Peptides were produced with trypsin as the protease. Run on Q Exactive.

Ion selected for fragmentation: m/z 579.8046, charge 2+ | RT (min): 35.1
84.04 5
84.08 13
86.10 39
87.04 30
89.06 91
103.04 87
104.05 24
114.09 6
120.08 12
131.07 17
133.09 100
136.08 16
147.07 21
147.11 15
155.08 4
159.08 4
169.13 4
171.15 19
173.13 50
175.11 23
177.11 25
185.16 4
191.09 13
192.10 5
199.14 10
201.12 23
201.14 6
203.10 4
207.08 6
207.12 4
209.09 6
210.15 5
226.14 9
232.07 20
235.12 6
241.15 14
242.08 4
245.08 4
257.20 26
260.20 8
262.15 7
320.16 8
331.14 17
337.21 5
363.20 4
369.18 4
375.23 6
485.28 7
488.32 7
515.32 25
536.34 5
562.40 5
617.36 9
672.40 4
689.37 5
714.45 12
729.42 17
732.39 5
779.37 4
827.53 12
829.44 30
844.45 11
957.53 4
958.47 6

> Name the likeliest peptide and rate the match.
#1 TVEPDEILSR 0.99

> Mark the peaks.
a2 at 173.13; L/I immonium at 86.10; y7 at 829.44; b2 at 201.12; y5 at 617.36; y2 at 262.15; y4 at 488.32; y3 at 375.23; E-H2O immonium at 84.04; y6 at 732.39

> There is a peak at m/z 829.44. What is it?
m/z 829.44: y7, the last 7 residues (PDEILSR), charge 1+.

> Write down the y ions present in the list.
y2, y3, y4, y5, y6 and y7.